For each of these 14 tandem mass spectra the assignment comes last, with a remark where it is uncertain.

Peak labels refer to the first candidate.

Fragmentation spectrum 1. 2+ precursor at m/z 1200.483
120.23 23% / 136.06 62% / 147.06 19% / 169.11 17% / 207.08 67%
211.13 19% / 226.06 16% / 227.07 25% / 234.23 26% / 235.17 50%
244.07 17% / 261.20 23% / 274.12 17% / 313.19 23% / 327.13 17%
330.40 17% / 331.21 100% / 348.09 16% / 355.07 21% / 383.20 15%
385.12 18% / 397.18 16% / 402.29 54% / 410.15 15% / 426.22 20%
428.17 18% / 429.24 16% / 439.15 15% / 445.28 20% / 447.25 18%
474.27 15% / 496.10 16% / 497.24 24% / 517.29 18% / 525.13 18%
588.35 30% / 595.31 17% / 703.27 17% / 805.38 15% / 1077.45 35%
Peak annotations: nothing assigned
Rank 1: unknown

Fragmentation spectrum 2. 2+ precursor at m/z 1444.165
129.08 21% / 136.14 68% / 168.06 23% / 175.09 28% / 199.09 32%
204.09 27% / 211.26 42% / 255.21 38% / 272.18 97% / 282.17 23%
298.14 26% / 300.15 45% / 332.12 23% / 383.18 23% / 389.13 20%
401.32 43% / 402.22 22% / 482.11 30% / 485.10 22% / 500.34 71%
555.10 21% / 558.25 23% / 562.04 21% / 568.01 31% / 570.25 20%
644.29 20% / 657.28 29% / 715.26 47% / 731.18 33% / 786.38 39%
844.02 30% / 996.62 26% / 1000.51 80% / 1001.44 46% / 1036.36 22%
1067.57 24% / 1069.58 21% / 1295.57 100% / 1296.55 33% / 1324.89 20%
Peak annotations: nothing assigned
Rank 1: unidentified

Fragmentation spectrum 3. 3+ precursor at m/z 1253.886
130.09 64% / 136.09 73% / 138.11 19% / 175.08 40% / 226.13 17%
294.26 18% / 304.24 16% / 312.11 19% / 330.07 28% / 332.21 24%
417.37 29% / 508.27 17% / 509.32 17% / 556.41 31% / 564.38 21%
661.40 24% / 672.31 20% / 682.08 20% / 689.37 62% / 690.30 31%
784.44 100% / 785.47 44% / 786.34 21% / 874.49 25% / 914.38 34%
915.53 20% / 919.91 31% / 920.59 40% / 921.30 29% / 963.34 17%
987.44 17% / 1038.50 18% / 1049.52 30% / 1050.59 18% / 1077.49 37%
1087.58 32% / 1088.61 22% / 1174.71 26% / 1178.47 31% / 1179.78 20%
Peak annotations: nothing assigned
Rank 1: no reliable match

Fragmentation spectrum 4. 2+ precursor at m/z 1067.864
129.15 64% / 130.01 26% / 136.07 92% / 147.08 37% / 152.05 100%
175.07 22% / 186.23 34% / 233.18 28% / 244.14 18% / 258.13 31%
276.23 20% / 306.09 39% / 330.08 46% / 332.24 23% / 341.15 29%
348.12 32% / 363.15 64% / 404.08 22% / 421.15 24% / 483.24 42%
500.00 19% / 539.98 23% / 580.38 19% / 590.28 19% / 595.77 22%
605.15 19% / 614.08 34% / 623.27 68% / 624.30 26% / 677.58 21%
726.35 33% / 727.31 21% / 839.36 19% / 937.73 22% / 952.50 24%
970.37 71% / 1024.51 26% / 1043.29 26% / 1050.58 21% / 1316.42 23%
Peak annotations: nothing assigned
Rank 1: no reliable match

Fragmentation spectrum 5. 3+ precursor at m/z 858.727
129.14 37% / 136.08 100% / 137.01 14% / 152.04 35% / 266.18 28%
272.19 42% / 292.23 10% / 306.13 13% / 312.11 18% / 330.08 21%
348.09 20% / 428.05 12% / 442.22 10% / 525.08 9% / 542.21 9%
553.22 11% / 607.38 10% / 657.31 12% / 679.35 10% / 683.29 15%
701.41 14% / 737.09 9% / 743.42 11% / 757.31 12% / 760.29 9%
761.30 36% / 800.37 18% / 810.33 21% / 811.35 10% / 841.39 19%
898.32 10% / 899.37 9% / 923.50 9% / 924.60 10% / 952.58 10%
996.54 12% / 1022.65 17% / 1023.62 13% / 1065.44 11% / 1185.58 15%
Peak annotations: nothing assigned
Rank 1: no peptide assigned

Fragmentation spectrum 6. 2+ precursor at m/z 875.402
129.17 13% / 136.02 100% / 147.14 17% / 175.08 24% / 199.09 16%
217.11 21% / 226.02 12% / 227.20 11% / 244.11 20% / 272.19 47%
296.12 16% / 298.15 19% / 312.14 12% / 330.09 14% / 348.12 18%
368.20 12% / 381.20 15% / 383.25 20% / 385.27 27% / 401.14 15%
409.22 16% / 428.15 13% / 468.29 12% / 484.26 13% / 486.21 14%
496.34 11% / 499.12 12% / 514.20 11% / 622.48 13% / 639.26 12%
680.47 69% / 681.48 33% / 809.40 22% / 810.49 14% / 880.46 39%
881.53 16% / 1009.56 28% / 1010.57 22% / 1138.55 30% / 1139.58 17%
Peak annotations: y1 = 175.08, b2-H2O = 199.09, b2 = 217.11, y2 = 272.19, y3-NH3 = 368.20, y3 = 385.27, b4-H3PO4 = 401.14, y4 = 484.26, b4 = 499.12, b5-H3PO4 = 514.20, y6 = 680.47, y6 iso1 = 681.48, y7 = 809.40, y7 iso1 = 810.49, y8 = 880.46, y8 iso1 = 881.53, y9 = 1009.56, y9 iso1 = 1010.57, y10 = 1138.55, y10 iso1 = 1139.58
Rank 1: SES[+79.9663]DLEEAEPVVIPR
Confidence: 0.85
Alternative assignments: S[+79.9663]ESDLEEAEPVVIPR, probability 0.15
Modifications: phosphorylation on S3
Formula: C71H117N18O31P
Explained intensity: 56%
Cleavages seen: 11 of 14
Protein's organism: Mus musculus
Order not fixed by the main ion series: S1-E2, S3-D4, P10-V11

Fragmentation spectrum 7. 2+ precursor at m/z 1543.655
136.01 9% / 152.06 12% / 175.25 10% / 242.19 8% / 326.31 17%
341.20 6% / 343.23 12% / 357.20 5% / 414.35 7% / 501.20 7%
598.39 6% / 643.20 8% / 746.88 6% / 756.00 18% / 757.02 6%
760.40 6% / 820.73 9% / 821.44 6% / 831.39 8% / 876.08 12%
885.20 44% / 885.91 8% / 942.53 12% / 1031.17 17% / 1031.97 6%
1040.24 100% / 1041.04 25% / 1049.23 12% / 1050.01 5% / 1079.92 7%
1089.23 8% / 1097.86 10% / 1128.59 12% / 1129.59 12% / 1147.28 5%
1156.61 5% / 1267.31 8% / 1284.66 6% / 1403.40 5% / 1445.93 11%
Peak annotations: y1 = 175.25, b2 = 242.19, y3-NH3 = 326.31, b3 = 341.20, y3 = 343.23, y4 = 414.35, y5 = 501.20, b5 = 598.39, y15-H2O 2+ = 746.88, y15 2+ = 756.00, y8 = 760.40, y16 2+ = 820.73, y9 = 831.39, y17-H2O 2+ = 876.08, y17 2+ = 885.20, y10-H2O or y18 2+ = 942.53, y21-H3PO4 2+ = 1089.23, y12 = 1128.59, y13 = 1284.66
Rank 1: IQVQEVDGS[+79.9663]S[+79.9663]DEEPERPAEASATSAPAR
Confidence: 0.99
Modifications: phosphorylation on S9 and phosphorylation on S10
Formula: C119H194N36O56P2
Explained intensity: 43%
Cleavages seen: 14 of 27
Protein's organism: Mus musculus
Order not fixed by the main ion series: I1-Q2, Q4-E5, V6-D11, P14-E15, P17-E19, S21-T23, P26-A27

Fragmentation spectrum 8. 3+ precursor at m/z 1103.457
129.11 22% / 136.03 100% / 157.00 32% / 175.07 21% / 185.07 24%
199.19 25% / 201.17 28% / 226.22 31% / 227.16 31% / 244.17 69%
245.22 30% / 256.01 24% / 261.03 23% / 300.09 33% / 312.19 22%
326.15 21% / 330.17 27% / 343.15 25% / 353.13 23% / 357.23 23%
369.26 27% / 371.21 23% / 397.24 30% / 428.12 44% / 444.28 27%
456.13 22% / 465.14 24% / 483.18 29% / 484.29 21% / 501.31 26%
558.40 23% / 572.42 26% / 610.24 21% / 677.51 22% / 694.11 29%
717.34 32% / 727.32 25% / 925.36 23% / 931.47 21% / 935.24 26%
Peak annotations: nothing assigned
Rank 1: unidentified

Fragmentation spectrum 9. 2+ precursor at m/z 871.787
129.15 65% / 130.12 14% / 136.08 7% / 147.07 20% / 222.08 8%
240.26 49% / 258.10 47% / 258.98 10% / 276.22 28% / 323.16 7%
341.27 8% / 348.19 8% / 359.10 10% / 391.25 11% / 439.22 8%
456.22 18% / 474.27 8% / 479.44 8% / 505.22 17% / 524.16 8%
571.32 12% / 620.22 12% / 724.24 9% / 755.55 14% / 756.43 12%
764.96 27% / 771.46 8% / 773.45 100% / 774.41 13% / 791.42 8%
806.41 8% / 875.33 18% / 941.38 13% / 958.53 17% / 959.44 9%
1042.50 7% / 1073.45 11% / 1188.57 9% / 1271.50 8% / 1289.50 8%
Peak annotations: y1-H2O = 129.15, y1 = 147.07, y2-H2O = 258.10, y2 = 276.22, b3 = 359.10, b4-H2O = 456.22, b4 = 474.27, y4 = 505.22, y5 = 620.22, y9-H3PO4 = 1042.50
Rank 1: EDNDEGS[+79.9663]T[+79.9663]DDTKEK
Confidence: 0.98
Modifications: phosphorylation on S7 and phosphorylation on T8
Formula: C60H97N17O39P2
Explained intensity: 34%
Cleavages seen: 6 of 13
Order not fixed by the main ion series: E1-N3, E5-D9, T11-K12

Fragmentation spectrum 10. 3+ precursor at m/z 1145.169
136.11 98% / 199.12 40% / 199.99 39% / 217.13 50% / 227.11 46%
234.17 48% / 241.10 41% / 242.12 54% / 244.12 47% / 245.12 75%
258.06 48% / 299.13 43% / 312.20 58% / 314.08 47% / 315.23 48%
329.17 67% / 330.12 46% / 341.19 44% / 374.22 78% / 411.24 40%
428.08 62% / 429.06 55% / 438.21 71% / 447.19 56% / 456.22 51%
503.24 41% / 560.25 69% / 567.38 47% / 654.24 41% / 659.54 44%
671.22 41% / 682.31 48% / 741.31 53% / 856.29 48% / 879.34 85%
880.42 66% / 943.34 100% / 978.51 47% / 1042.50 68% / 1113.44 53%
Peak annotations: nothing assigned
Rank 1: unassigned

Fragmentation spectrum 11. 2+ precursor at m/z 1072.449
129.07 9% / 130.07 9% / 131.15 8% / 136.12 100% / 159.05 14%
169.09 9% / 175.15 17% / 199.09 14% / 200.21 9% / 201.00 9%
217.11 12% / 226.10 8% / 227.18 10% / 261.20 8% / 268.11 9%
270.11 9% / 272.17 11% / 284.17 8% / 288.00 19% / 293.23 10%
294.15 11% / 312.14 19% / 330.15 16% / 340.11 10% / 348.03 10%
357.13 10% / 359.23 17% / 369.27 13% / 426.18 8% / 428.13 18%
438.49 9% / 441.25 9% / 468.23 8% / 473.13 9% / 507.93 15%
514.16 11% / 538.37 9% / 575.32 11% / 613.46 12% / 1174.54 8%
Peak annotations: nothing assigned
Rank 1: unknown

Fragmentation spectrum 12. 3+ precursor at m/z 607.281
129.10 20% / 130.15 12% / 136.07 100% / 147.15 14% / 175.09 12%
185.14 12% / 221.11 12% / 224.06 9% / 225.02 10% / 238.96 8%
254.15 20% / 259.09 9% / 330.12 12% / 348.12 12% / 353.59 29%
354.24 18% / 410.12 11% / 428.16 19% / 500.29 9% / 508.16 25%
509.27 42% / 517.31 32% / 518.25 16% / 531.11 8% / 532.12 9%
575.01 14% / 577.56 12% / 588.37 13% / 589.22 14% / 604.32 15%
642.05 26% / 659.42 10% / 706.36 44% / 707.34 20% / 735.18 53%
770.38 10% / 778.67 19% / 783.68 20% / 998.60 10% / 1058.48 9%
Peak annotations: y1 = 175.09, b3-H3PO4 = 254.15, y5 = 517.31, precursor-H3PO4 3+ = 575.01, y6 = 588.37, y12 2+ = 642.05, y7 = 659.42, y13 2+ = 735.18, y14 2+ = 778.67, y10 = 998.60
Rank 1: S[+79.9663]PSWQRPNQAAPSTGR
Confidence: 0.50
Alternative assignments: SPS[+79.9663]WQRPNQAAPSTGR, probability 0.45
Protein's organism: Mus musculus

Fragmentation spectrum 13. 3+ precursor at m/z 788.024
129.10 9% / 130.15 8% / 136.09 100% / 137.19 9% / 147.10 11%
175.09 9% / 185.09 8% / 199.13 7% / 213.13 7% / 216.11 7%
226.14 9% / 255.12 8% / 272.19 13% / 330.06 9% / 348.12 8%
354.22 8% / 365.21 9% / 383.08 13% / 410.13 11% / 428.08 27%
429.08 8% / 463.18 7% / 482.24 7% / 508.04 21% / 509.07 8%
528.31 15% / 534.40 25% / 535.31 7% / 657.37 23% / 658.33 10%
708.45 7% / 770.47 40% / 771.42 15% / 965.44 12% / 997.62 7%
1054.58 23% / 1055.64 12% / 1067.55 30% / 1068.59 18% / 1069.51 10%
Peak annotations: y1 = 175.09, b2-H3PO4 = 185.09, y2-NH3 or a2 = 255.12, y2 = 272.19, b4-H3PO4 = 383.08, b4-H2O = 463.18, y4 = 528.31, y5 = 657.37, y5 iso1 = 658.33, y6 = 770.47, y6 iso1 = 771.42, b9-H3PO4 = 965.44, y9 = 997.62, y10 = 1054.58, y10 iso1 = 1055.64
Rank 1: DS[+79.9663]PTPQQQTNMGGGILEQQPR
Confidence: 0.80
Alternative assignments: DSPT[+79.9663]PQQQTNMGGGILEQQPR, probability 0.15
Protein's organism: Mus musculus

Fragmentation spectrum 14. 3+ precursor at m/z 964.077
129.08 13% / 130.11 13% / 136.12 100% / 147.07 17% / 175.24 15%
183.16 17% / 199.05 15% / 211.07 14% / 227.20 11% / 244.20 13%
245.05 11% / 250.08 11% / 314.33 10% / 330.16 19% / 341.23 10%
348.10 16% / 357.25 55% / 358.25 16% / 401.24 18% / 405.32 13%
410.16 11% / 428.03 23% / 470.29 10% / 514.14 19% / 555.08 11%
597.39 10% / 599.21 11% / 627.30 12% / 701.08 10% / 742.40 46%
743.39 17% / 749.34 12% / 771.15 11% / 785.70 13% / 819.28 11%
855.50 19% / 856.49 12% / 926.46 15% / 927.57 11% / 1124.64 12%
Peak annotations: a1 or y1-H2O = 129.08, y1 = 147.07, b5 2+ = 314.33, y3 = 357.25, y3 iso1 = 358.25, b3 = 401.24, y4 = 470.29, b4 = 514.14, b5 = 627.30, b6 = 742.40, b6 iso1 = 743.39, b7 = 855.50, b7 iso1 = 856.49, b8 = 926.46, b8 iso1 = 927.57, b10-H3PO4 = 1124.64
Rank 1: REDLLDLAES[+79.9663]PNASDT[+79.9663]ECGDEIPLK
Confidence: 0.50
Alternative assignments: REDLLDLAES[+79.9663]PNAS[+79.9663]DTECGDEIPLK, probability 0.45
Protein's organism: Mus musculus

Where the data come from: The sample analysed here came from Mus musculus. The experiment used Orbitrap Fusion Lumos as its mass spectrometer. Expect fragment mass errors of up to 0.5 m/z.